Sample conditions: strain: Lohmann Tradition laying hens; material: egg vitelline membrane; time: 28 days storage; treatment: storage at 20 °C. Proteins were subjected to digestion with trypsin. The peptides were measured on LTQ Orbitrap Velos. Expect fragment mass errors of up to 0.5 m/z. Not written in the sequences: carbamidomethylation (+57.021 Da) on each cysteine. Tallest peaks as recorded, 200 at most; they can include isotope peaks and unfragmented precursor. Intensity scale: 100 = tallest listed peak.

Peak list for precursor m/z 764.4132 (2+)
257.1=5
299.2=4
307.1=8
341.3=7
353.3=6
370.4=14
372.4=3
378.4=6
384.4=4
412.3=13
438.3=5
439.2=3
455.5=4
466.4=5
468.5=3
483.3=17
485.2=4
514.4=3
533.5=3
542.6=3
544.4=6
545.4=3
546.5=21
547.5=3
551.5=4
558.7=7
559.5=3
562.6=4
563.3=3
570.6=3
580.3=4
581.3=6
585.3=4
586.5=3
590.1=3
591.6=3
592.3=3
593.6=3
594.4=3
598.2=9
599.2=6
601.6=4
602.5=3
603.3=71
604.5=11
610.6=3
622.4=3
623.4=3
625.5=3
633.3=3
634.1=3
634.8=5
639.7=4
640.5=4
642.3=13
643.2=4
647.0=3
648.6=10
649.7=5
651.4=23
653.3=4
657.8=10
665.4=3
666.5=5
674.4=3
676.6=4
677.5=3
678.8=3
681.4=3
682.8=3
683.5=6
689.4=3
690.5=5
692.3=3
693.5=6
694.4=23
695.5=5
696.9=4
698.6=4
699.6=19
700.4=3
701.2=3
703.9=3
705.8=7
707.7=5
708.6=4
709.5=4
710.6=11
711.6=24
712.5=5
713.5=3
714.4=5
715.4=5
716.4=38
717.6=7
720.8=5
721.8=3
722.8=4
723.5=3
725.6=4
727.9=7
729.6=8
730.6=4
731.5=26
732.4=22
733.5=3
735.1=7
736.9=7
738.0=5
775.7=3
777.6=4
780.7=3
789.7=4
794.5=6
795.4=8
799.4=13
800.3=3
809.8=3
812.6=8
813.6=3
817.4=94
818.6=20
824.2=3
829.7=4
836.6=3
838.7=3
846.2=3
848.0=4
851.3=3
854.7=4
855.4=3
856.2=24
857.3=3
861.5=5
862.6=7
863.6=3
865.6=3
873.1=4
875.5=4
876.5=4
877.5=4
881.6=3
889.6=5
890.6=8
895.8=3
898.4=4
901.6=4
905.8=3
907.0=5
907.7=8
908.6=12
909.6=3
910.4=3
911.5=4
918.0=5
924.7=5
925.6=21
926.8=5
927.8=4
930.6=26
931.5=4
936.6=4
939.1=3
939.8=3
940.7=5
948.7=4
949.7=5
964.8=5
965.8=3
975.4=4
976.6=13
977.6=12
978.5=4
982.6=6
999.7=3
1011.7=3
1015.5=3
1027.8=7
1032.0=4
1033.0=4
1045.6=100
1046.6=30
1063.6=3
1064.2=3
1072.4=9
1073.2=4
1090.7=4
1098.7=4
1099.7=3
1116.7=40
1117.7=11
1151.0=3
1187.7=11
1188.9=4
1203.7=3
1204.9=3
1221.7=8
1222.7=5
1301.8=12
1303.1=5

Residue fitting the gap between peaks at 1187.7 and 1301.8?
A difference of 114.1 is observed; it matches asparagine (N), residue mass 114.0.

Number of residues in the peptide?
It contains 15 residues.

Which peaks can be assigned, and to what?
mz,ion
341.3,b3
378.4,y3
384.4,a4
412.3,b4
483.3,b5
546.5,y5
547.5,y5 isotope
581.3,b6-NH3
603.3,y6
604.5,y6 isotope
651.4,y13²⁺
693.5,b7-H2O
694.4,b7-NH3
695.5,b7-NH3 isotope
711.6,b7
712.5,b7 isotope
716.4,y7
717.6,y7 isotope
794.5,b8-H2O
812.6,b8
813.6,b8 isotope
817.4,y8
818.6,y8 isotope
908.6,b9-NH3
909.6,b9-NH3 isotope
925.6,b9
926.8,b9 isotope
930.6,y9
931.5,y9 isotope
982.6,b10
1045.6,y10
1046.6,y10 isotope
1116.7,y11
1117.7,y11 isotope
1187.7,y12
1188.9,y12 isotope
1203.7,b13-H2O
1221.7,b13
1222.7,b13 isotope
1301.8,y13

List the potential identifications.
LINAADLTLGPAACK - 0.99

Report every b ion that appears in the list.
b3, b4, b5, b7, b8, b9, b10 and b13.

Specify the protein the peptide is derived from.
Zona pellucida sperm-binding protein 3 (ZP3, P79762), residues 77 to 91.